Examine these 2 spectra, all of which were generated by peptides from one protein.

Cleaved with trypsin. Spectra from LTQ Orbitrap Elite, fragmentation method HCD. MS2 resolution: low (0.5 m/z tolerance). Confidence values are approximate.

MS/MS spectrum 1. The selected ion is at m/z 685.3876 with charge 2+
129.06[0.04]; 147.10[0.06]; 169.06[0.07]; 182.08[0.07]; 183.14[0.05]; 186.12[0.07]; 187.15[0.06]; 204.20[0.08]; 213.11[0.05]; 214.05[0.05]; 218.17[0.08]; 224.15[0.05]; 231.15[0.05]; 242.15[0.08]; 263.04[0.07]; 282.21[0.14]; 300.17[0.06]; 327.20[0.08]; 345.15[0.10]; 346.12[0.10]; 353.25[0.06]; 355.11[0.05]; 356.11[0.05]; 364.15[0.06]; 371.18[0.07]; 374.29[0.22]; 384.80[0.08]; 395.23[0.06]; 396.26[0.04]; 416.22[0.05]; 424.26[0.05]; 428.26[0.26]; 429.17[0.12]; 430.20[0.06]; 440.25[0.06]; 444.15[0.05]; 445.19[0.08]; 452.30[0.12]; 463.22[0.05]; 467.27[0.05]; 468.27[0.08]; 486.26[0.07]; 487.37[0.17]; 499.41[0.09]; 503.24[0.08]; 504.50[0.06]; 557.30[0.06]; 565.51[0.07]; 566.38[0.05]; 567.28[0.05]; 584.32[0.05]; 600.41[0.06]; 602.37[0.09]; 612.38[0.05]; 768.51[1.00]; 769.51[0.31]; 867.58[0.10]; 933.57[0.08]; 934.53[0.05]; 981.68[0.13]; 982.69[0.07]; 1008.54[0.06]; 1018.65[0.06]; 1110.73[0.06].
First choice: ASTENVPAIIGLGK
Reliability: 99%
Fragment annotation: 768.51 is y8; 769.51 is y8 M+1; 374.29 is y4; 487.37 is y5; 981.68 is y10; 867.58 is y9; 602.37 is b6; 242.15 is b3-H2O; 384.80 is y8++; 503.24 is b5; 204.20 is y2; 486.26 is b5-NH3; 982.69 is y10 M+1; 186.12 is y2-H2O; 371.18 is b4-H2O; 1110.73 is y11; 147.10 is y1; 600.41 is y6; 300.17 is y3-NH3; 584.32 is b6-H2O; 129.06 is y1-H2O

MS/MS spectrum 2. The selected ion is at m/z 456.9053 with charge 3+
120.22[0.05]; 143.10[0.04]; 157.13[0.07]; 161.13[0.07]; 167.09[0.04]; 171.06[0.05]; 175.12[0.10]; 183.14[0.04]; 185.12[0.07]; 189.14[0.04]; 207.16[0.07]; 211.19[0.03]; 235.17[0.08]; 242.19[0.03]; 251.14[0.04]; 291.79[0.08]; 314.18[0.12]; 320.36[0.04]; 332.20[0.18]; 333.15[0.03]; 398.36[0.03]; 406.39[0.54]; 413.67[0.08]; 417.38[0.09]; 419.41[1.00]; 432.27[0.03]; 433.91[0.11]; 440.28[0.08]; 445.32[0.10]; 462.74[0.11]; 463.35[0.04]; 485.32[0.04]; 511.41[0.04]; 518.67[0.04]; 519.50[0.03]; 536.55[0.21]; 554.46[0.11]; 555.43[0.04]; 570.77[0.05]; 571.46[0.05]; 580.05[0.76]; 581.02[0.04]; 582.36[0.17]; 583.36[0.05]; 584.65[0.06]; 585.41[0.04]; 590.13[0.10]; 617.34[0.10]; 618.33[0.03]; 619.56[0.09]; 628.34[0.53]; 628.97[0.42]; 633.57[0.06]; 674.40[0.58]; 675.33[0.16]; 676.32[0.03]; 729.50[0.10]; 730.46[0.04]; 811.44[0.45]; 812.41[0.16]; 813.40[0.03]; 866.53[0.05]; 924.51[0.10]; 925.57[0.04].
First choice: IPSFIHGGQQER
Reliability: 99%
Fragment annotation: 419.41 is y11+++; 580.05 is y10++; 674.40 is y6; 406.39 is y7++; 628.34 is y11++; 811.44 is y7; 536.55 is y9++; 812.41 is y7 M+1; 675.33 is y6 M+1; 462.74 is y8++; 617.34 is y5; 175.12 is y1; 445.32 is b4; 924.51 is y8; 417.38 is a4; 619.56 is y11-H2O++; 157.13 is y1-H2O; 120.22 is immonium F; 183.14 is a2; 925.57 is y8 M+1; 432.27 is y3; 211.19 is b2; 618.33 is y5 M+1

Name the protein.
Cysteine desulfurase IscS (iscS, B8I3D7, Ruminiclostridium cellulolyticum).

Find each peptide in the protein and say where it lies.
IPSFIHGGQQER (222-233), ASTENVPAIIGLGK (237-250).

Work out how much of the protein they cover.
They account for 26 of the protein's 393 residues (7%).